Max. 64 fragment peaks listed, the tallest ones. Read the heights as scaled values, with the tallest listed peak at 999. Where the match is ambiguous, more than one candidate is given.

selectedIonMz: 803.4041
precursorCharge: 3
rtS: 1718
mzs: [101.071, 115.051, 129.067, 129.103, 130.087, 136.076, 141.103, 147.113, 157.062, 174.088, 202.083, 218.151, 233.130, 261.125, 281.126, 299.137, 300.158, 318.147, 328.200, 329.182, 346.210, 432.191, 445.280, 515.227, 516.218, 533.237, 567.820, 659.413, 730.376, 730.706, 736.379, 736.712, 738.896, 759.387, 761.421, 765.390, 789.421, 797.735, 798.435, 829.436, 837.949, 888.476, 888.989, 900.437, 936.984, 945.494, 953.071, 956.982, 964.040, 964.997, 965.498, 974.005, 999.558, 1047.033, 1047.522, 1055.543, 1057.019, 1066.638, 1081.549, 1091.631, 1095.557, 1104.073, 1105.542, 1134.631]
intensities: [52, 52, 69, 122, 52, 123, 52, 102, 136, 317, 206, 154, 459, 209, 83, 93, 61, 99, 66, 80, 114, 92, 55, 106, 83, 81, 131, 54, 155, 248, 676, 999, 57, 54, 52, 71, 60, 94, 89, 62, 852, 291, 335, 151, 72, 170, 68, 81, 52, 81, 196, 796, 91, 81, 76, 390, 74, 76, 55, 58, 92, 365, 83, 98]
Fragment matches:
y1 +K 147.113
y2 +A 218.151
y3 +Q 346.210
y4 +V 445.280
y6 +LT 659.413
y10 1134.631
y10++ 567.820
y13++ +LND 738.896
y14++ +T 789.421
y15++ +P 837.949
y16++ +T 888.476
y17++ +N 945.494
y18++ +G 974.005
y19++ +Y 1055.543
y20++ +P 1104.073
y20+++ 736.379
y21+++ +S 765.390
b2 +NS 202.083
b3 +P 299.137
y1-H2O 129.103
y1-NH3 130.087
y3-H2O 328.200
y3-NH3 329.182
y15-NH3++ 829.436
y17-NH3++ 936.984
y18-H2O++ 964.997
y18-NH3++ 965.498
y19-NH3++ 1047.033
y20-NH3++ 1095.557
b3-H2O 281.126
a2 174.088
p-NH3+++ 797.735
PY-CO internal 233.130
PY internal 261.125
TPT internal 300.158
PYG internal 318.147
PYGN internal 432.191
PYGNT internal 533.237
imm Q 101.071
imm Y 136.076
y20+++ isotope 736.712
Interpretation: NSPYGNTPTLNDFGRDLTVQAK (very high, 99%)
Calculated mass: 2407.1768 Da
Mass error: +5.7 ppm
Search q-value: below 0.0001
Species: Acididesulfobacillus acetoxydans
Neutral mass: 2407.190 Da

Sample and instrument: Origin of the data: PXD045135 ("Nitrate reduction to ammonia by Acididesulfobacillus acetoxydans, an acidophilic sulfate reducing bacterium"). Species of origin: Acididesulfobacillus acetoxydans. Sample conditions: strain: DSM 29876; material: cells; medium: anoxic basal medium with glycerol and yeast extract; time: mid-exponential phase; treatment: sulfate as electron acceptor (20 mM sulfate). Enzymatic digestion was performed using trypsin. MS/MS on Orbitrap Exploris 480, fragmentation by HCD.